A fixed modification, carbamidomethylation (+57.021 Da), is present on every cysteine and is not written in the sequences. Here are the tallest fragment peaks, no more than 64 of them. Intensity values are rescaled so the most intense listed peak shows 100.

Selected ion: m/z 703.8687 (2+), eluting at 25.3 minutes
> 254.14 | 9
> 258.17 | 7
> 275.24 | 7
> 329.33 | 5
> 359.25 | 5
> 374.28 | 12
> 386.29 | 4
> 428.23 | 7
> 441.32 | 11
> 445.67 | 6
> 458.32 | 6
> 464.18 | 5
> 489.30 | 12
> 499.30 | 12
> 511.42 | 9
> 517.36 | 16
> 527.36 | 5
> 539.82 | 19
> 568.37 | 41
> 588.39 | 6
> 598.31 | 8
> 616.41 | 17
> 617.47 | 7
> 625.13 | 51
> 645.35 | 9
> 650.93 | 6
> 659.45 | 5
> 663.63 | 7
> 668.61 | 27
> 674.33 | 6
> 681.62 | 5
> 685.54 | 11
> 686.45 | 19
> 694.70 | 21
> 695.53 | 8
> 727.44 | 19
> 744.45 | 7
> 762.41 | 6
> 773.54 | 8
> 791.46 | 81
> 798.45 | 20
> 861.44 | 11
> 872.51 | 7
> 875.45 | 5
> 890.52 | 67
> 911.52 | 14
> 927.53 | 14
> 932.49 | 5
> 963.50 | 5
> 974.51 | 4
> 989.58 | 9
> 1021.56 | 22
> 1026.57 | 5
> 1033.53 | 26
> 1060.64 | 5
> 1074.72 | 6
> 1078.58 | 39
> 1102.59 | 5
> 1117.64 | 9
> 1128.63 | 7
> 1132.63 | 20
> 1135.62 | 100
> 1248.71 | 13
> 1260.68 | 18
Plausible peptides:
1) ASLGGMVSSKDVQK | 0.99
Modified residues: none | Elemental formula: C58H103N17O21S | Share of listed intensity explained: 75% | Bonds covered: 11 of 13 | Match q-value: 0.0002 | Measured neutral mass: 1405.723 Da
Assigned peaks:
mz,ion
254.14,b3-H2O
258.17,y2-NH3
275.24,y2
329.33,b4
374.28,y3
386.29,b5
489.30,y4
499.30,b6-H2O
511.42,y9(2+)
517.36,b6
539.82,y10(2+)
568.37,y11(2+)
588.39,a7
598.31,b7-H2O
616.41,b7
625.13,y12(2+)
668.61,y13(2+)
686.45,y6-H2O
694.70,prec-H2O(2+)
762.41,a9
773.54,y7-H2O
791.46,y7
872.51,y8-H2O
890.52,y8
1021.56,y9
1033.53,b11
1060.64,y10-H2O
1078.58,y10
1117.64,y11-H2O
1132.63,b12
1135.62,y11
1248.71,y12
1260.68,b13

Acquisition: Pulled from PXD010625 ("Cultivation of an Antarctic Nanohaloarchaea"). Sample details: run type: fraction series; organism: Candidatus Nanohaloarchaeum antarcticus with Halorubrum lacusprofundi (enrichment co-culture); material: cells (whole cell protein extract); extract: SDS-PAGE gel slice, in-gel trypsin digest; fraction: gel slice below 52 kDa. Cleavage enzyme: trypsin. For these measurements the instrument was Orbitrap Fusion Lumos. Expect fragment mass errors of up to 0.5 m/z.